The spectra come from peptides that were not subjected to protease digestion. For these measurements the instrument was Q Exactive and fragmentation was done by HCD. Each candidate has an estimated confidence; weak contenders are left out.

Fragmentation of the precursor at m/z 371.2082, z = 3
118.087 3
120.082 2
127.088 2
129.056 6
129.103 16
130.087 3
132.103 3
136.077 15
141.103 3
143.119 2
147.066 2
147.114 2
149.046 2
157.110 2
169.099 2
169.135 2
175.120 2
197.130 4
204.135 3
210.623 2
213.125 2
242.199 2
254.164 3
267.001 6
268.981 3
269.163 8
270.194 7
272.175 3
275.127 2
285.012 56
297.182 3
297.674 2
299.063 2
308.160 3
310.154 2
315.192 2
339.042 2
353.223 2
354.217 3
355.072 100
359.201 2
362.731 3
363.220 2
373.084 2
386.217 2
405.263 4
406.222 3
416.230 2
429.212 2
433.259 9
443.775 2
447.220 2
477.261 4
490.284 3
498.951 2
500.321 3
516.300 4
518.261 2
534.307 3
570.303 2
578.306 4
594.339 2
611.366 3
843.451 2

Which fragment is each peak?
[(132.10, "y1"), (269.16, "y2"), (406.22, "y3"), (477.26, "y4"), (578.31, "y5"), (270.19, "b2"), (433.26, "b3"), (534.31, "b4"), (843.45, "b7"), (127.09, "b2-NH3^2"), (416.23, "b3-NH3"), (516.30, "b4-H2O"), (242.20, "a2"), (405.26, "a3"), (310.15, "internal-TAH"), (136.08, "Imm-Y")]

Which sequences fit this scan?
RLYTTAHHL, probability 0.99

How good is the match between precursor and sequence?
Against the calculated m/z of 371.2051, the error is +8.4 ppm.

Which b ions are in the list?
b2, b3, b4 and b7.

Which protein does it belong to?
Zinc finger protein 76 (ZNF76, P36508), residues 174 to 182.

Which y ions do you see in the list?
y1, y2, y3, y4 and y5.